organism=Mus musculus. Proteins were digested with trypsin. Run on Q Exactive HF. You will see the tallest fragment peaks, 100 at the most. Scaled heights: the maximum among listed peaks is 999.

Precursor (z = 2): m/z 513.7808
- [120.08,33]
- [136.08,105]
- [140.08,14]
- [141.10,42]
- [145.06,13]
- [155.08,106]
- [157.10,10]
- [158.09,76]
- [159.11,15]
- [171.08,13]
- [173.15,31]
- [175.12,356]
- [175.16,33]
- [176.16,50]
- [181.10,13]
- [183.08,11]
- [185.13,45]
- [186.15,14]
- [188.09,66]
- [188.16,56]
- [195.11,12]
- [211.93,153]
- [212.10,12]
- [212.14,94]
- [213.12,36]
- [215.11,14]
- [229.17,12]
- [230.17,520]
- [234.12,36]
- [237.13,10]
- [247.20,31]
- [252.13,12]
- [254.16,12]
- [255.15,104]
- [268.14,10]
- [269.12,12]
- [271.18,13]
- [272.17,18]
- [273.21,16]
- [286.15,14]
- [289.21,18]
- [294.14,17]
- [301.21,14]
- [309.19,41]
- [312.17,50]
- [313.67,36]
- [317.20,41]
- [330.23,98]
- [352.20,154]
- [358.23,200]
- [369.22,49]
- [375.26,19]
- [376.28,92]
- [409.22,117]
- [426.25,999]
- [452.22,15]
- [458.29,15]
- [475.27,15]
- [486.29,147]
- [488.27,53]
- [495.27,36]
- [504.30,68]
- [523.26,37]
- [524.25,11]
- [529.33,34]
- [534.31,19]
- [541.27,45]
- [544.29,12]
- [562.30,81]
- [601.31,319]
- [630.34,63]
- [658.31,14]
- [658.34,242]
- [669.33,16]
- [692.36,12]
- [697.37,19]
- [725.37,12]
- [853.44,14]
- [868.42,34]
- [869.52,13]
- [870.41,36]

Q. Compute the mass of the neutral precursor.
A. Using (m/z − 1.00728) × 2, the mass is 1025.547 Da.

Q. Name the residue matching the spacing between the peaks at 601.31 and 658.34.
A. The separation is 57.03, consistent with glycine (G) at residue mass 57.02.

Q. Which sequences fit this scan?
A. (tmt)-QQN(deam)GPPR, 99%

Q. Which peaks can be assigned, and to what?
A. 175.12 is y1 +R | 272.17 is y2 +P | 369.22 is y3 +P | 426.25 is y4 +G | 541.27 is y5 +N(deam) | 669.33 is y6 +Q | 358.23 is b1 +(tmt)-Q | 486.29 is b2 +Q | 601.31 is b3 +N(deam) | 658.34 is b4 +G | 158.09 is y1-NH3 | 254.16 is y2-H2O | 255.15 is y2-NH3 | 352.20 is y3-NH3 | 409.22 is y4-NH3 | 524.25 is y5-NH3 | 330.23 is a1 | 458.29 is a2 | 630.34 is a4 | 155.08 is internal GP | 195.11 is internal PP | 252.13 is internal GPP | 230.17 is whole tag

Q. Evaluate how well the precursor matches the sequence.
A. Theoretical m/z 513.7801; mass error +1.3 ppm.

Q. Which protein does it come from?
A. PDZ and LIM domain protein 5 (Pdlim5, Q8CI51), residues 234 to 240.